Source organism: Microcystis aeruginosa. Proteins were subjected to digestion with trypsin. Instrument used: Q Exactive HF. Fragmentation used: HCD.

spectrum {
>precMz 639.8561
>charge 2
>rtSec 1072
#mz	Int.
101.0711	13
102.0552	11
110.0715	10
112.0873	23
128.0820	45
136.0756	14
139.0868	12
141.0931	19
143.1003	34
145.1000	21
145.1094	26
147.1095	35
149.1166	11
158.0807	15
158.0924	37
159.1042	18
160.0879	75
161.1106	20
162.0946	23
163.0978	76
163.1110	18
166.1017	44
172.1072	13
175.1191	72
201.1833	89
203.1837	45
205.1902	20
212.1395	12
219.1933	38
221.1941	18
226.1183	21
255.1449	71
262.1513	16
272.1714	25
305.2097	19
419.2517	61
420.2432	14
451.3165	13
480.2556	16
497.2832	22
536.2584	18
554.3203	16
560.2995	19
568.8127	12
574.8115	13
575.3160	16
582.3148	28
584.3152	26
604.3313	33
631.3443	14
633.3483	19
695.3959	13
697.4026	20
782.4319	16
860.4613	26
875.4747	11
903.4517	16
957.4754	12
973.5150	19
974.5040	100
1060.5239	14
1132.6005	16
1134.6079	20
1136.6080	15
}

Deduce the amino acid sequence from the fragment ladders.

At charge 2+, a precursor m/z of 639.8561 gives a neutral mass of 1277.698 Da.

y ladder (C-terminus first), start = water + proton (19.018):
y1 175.1191: +156.1013 = R
y2 272.1714: +97.0523 = P
y4 497.2832: +225.1118 = possibly P + Q
y5 584.3152: +87.0320 = S
y6 697.4026: +113.0874 = L/I
y7 860.4613: +163.0587 = Y
From the final y ion to the whole peptide (MH+): 418.24 = N with the terminal +304.21

Reading from the N-terminal end, the b series starts at a proton (1.007):
b1 419.2517: +418.2444 = N with the terminal +304.21
b2 582.3148: +163.0631 = Y
b3 695.3959: +113.0811 = L/I
b4 782.4319: +87.0360 = S

From these steps alone: (+304.21)-NYLS<gap 225.1118>PR. I and L are not distinguished.

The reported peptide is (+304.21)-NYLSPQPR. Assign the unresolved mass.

- PQ: calculated 225.111, observed 225.1118
Peptide mass: 1277.703 Da (calculated).

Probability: 99%
Fragment ions:
ion	m/z
immonium Q	101.0711
immonium R-NH3	112.0873
immonium Y	136.0756
y1-NH3	158.0924
y1	175.1191
y2-NH3	255.1449
y2	272.1714
cleaved tag	305.2097
b1	419.2517
y4-NH3	480.2556
y4	497.2832
a2	554.3203
b2	582.3148
y5	584.3152
parent-NH3^2	631.3443
b3	695.3959
y6	697.4026
b4	782.4319
y7	860.4613